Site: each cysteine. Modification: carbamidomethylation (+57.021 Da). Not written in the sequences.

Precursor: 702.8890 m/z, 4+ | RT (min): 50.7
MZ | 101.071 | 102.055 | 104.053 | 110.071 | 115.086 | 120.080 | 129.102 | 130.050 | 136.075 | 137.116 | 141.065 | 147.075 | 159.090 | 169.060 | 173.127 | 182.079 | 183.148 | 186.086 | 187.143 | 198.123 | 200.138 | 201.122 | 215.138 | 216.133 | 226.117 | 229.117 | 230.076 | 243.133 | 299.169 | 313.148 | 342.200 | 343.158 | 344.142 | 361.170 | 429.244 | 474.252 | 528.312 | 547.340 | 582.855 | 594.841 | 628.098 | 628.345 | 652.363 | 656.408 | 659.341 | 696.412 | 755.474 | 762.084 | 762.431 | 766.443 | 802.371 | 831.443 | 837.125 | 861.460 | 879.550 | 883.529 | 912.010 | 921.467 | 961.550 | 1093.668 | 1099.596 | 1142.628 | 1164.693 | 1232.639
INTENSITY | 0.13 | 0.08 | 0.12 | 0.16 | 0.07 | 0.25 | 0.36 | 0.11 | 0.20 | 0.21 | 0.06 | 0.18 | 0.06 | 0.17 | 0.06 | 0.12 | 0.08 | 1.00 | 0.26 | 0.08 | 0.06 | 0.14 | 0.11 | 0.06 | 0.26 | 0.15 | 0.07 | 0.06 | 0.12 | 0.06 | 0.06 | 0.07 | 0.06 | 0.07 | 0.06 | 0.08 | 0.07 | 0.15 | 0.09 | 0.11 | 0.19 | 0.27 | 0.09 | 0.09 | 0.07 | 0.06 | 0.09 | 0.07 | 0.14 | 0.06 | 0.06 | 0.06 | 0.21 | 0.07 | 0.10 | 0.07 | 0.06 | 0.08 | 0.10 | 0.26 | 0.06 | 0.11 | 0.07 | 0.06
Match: ANLPQSFQVDTSKAGVAPLQVKVQGPK isolated at M+1, 90%
Modifications: none | Chemical formula: C125H207N35O38 | Monoisotopic mass: 2806.5341 Da | Explained intensity: 51% | Bonds covered: 13 of 26
Peak labels: 429.244 -> y4, 528.312 -> y5, 656.408 -> y6, 755.474 -> y7, 883.529 -> y8, 1093.668 -> y10, 547.340 -> y10^2, 1164.693 -> y11, 582.855 -> y11^2, 696.412 -> y14^2, 912.010 -> y18^2, 961.550 -> y19^2, 1142.628 -> y22^2, 762.084 -> y22^3, 837.125 -> y24^3, 628.098 -> y24^4, 186.086 -> b2, 299.169 -> b3, 129.102 -> y1-18, 169.060 -> b2-17, 313.148 -> int(PQS), 343.158 -> int(QVD), 101.071 -> imm Q, 120.080 -> imm F, 628.345 -> y24^4 isotope

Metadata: The specimen is from Homo sapiens. Experimental condition: material: cell lysate; method: SILAC, Q Exactive; silac pair: MCF-10A vs MCF-7. Digested with trypsin. Frag. method: HCD.